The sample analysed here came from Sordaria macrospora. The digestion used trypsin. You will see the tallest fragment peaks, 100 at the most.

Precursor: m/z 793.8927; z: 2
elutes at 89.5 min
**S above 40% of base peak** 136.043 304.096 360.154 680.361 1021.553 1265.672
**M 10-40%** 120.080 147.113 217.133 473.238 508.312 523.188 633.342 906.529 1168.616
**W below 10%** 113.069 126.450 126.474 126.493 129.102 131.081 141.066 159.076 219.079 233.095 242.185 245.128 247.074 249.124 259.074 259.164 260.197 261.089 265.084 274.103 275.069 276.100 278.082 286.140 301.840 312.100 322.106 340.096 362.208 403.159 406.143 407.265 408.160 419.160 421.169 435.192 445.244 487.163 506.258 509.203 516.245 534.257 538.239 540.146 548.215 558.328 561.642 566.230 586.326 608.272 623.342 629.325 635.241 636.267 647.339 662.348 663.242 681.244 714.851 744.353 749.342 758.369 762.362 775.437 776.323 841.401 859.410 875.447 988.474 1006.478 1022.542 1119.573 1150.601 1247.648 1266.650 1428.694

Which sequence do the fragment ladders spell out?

For the precursor at m/z 793.8927 in charge state 2+, the neutral mass is 1585.771 Da.

y ladder as read from the C-terminus, with water plus a proton (19.018) as the base:
y1 147.113: +128.095 = K
y2 260.197: +113.084 = L/I
y3 407.265: +147.068 = F
y4 508.312: +101.047 = T
y5 623.342: +115.030 = D
y6 680.361: +57.019 = G
y8 906.529: +226.168 = tentatively L/I + L/I
y9 1021.553: +115.024 = D
y10 1168.616: +147.063 = F
y11 1265.672: +97.056 = P
y12 1428.694: +163.022 = M(+31.99)
The gap from the last y ion to the whole peptide (MH+) is 158.08, which corresponds to a gap that could be A + S, or G + T

Beginning at a proton (1.007), read the b ions from the N-terminus:
b2 159.076: +158.069 = a gap that could be A + S, or G + T
b3 322.106: +163.030 = M(+31.99)
b4 419.160: +97.054 = P
b5 566.230: +147.070 = F
b6 681.244: +115.014 = D

From these steps alone: <gap 158.069>M[+31.9898]PFD<gap 226.168>GDTFLK. Any L could be I.

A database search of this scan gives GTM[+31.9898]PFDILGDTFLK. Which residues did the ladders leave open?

The gap of 158.069 is GT, calculated 158.069.
The gap of 226.168 is IL, calculated 226.168.
Peptide mass: 1585.770 Da (calculated).

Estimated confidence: 90%
Matched peaks: [(120.080, "F immonium"), (129.102, "y1-H2O"), (131.081, "a2"), (141.066, "b2-H2O"), (147.113, "y1"), (159.076, "b2"), (217.133, "int(PF-CO)"), (233.095, "int(M[+31.9898]P-CO)"), (242.185, "y2-H2O"), (245.128, "int(PF)"), (247.074, "int(TM[+31.9898]-H2O)"), (249.124, "int(TF)"), (260.197, "y2"), (261.089, "int(M[+31.9898]P)"), (265.084, "int(TM[+31.9898])"), (274.103, "int(GDT)"), (286.140, "int(LGD)"), (304.096, "b3-H2O"), (322.106, "b3"), (360.154, "int(PFD)"), (362.208, "int(TFL)"), (407.265, "y3"), (408.160, "int(M[+31.9898]PF)"), (419.160, "b4"), (421.169, "int(GDTF)"), (473.238, "int(PFDI)"), (508.312, "y4"), (509.203, "int(TM[+31.9898]PF)"), (523.188, "int(M[+31.9898]PFD)"), (548.215, "b5-H2O"), (566.230, "b5"), (586.326, "int(PFDIL)"), (623.342, "y5"), (633.342, "y11++"), (662.348, "y6-H2O"), (663.242, "b6-H2O"), (680.361, "y6"), (681.244, "b6"), (714.851, "y12++"), (775.437, "y7-H2O"), (776.323, "b7-H2O"), (906.529, "y8"), (1021.553, "y9"), (1150.601, "y10-H2O"), (1168.616, "y10"), (1247.648, "y11-H2O"), (1265.672, "y11"), (1428.694, "y12")]